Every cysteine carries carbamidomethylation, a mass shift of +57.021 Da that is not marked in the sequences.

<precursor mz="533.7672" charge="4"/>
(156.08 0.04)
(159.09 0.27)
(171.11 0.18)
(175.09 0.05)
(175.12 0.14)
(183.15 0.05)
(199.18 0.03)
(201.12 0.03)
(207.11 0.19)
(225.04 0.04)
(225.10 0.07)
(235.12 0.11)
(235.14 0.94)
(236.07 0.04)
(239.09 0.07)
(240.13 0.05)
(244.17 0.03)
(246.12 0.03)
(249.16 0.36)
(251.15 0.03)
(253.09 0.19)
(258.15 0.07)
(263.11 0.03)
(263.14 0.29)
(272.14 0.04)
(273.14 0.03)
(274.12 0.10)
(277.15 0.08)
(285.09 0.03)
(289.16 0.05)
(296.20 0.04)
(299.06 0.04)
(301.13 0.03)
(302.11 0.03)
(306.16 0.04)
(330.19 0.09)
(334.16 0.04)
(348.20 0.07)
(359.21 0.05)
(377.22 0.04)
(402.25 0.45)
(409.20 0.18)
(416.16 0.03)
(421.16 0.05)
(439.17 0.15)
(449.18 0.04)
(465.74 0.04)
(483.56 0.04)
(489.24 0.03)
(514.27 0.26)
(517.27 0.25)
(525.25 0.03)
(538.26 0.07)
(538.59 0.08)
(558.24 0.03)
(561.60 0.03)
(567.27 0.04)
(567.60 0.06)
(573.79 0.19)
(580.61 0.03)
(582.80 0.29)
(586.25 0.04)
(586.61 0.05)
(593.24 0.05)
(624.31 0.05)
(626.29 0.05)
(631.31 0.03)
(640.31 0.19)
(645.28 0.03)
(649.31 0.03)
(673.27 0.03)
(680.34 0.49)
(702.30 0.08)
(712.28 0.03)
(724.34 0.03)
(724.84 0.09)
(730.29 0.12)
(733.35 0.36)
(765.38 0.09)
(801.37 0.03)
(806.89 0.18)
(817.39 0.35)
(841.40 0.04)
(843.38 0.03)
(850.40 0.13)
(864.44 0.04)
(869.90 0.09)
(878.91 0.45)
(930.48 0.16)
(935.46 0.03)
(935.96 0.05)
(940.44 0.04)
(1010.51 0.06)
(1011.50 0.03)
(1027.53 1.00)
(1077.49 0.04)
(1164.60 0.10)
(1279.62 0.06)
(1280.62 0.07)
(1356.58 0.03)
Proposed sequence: VYLGSFWDHPLHYDLNR - 99%
PTMs: none
Elemental formula: C101H138N26O26
Error: +5.7 ppm
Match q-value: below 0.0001
Stretches of unproven order: V1-Y2
Annotation: {"y1": 175.12, "y2": 289.16, "y3": 402.25, "y4": 517.27, "y5": 680.34, "y6": 817.39, "y6^2+": 409.20, "y6^3+": 273.14, "y7": 930.48, "y7^2+": 465.74, "y8": 1027.53, "y8^2+": 514.27, "y9": 1164.60, "y9^2+": 582.80, "y10": 1279.62, "y10^2+": 640.31, "y11^2+": 733.35, "y11^3+": 489.24, "y12^2+": 806.89, "y12^3+": 538.26, "y13^2+": 850.40, "y13^3+": 567.27, "y14^2+": 878.91, "y15^2+": 935.46, "b2": 263.14, "y2-NH3": 272.14, "y8-NH3": 1010.51, "y9-H2O^2+": 573.79, "y10-H2O^2+": 631.31, "y11-H2O^2+": 724.34, "y11-NH3^2+": 724.84, "y13-H2O^2+": 841.40, "y14-H2O^2+": 869.90, "a2": 235.14, "internal LG": 171.11, "internal DH-CO": 225.10, "internal HP": 235.12, "internal LGS-H2O": 240.13, "internal YL-CO": 249.16, "internal LH": 251.15, "internal DH": 253.09, "internal LGS": 258.15, "internal WD-CO": 274.12, "internal YL": 277.15, "internal HY": 301.13, "internal WD": 302.11, "internal FW-CO": 306.16, "internal FW": 334.16, "internal HPL": 348.20, "internal HYD": 416.16, "internal WDH": 439.17, "internal FWD": 449.18, "internal FWDH": 586.25, "internal PLHYD": 626.29, "imm W": 159.09, "y12^3+ M+1": 538.59, "y13^3+ M+1": 567.60, "y15^2+ M+1": 935.96, "y10 M+1": 1280.62}

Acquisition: The peptides come from proteins digested with trypsin. For these spectra the fragmentation method was HCD.